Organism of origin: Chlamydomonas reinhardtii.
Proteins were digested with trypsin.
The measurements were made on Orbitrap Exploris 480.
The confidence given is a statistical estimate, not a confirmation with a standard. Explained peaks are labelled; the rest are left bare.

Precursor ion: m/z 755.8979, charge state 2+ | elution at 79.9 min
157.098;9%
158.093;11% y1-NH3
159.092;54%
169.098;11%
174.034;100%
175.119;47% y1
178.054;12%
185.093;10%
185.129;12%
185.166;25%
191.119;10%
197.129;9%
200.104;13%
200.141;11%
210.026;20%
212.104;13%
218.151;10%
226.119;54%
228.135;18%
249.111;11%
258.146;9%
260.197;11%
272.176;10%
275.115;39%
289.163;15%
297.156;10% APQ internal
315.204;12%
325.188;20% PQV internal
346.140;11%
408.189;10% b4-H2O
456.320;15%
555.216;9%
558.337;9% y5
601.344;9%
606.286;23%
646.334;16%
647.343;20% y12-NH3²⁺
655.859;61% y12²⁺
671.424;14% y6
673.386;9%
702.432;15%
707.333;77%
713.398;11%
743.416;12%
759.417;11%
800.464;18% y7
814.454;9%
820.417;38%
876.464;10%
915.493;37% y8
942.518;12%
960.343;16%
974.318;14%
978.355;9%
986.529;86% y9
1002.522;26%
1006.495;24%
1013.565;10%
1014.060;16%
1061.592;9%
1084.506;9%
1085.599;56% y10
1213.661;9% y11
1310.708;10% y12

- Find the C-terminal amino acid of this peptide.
  It is arginine (R).

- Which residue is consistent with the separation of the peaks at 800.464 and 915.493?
  Here the gap is 115.029, a match for aspartate (D) with its residue mass of 115.027.

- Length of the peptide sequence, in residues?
  The peptide has 14 residues.

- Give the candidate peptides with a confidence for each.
  EAPQVADELQAALR (0.99)

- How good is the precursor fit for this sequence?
  The calculated m/z is 755.8966, so the error is +1.7 ppm.